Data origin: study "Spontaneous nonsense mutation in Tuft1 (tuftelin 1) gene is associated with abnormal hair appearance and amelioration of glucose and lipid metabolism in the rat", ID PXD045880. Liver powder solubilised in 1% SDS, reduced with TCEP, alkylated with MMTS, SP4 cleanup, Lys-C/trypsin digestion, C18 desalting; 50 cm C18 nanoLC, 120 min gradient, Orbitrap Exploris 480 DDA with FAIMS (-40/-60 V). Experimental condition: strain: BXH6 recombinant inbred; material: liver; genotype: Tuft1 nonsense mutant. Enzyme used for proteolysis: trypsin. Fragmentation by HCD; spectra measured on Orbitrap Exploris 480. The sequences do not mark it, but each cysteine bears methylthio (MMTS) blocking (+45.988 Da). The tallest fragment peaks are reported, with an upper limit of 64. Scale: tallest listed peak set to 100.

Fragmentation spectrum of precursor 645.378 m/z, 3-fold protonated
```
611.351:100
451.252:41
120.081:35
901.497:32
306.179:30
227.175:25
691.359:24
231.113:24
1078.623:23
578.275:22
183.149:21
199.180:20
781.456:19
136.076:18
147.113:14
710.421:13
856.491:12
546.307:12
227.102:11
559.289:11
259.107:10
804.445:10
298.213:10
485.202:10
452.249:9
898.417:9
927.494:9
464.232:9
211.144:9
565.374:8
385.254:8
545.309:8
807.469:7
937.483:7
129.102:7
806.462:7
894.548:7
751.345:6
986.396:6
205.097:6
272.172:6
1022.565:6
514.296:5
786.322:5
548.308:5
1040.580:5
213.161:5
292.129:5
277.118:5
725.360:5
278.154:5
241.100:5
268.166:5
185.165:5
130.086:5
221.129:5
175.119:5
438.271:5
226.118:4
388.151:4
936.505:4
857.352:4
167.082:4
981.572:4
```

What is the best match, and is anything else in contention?
LLAPGIYQPSLAVPELPR
Confidence: firm

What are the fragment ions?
{"175.119": "y1", "272.172": "y2", "385.254": "y3", "514.296": "y4", "611.351": "y5", "306.179": "y5 2+", "710.421": "y6", "781.456": "y7", "894.548": "y8", "981.572": "y9", "1078.623": "y10", "546.307": "y15 3+", "227.175": "b2", "298.213": "b3", "565.374": "b6", "856.491": "b8", "1040.580": "b10", "1022.565": "b10-H2O", "199.180": "a2", "183.149": "internal-LP-CO", "211.144": "internal-LP", "226.118": "internal-QP", "227.102": "internal-PE", "268.166": "internal-PGI", "292.129": "internal-YQ", "559.289": "internal-PGIYQ", "136.076": "immonium Y"}